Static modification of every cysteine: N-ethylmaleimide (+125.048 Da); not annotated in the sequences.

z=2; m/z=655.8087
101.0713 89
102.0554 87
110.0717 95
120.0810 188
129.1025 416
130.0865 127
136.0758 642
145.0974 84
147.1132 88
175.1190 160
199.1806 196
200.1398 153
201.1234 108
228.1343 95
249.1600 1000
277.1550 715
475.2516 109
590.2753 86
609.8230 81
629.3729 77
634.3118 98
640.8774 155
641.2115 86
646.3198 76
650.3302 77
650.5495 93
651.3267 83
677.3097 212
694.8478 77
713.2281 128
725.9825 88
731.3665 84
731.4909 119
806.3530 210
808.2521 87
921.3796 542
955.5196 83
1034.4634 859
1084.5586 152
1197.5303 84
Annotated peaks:
- 147.1132: y1
- 475.2516: y4
- 590.2753: y5
- 677.3097: y6
- 806.3530: y7
- 921.3796: y8
- 1034.4634: y9
- 1197.5303: y10
- 277.1550: b2
- 634.3118: b5
- 129.1025: y1-H2O
- 130.0865: y1-NH3
- 249.1600: a2
- 101.0713: immonium Q
- 102.0554: immonium E
- 136.0758: immonium Y
Candidate: LYLDESDAQEK
How sure: confident
Not ruled out: none close
Modified residues: none; Calculated monoisotopic mass: 1309.6038 Da; Cleavages seen: 8 of 10; Observed mass: 1309.603 Da

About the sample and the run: This one is from Drosophila melanogaster. The sample: strain: S2R+; material: cells; genotype: control knockdown (lacZ dsRNA). Digested with trypsin. Instrument: Q Exactive Plus; fragmentation: HCD.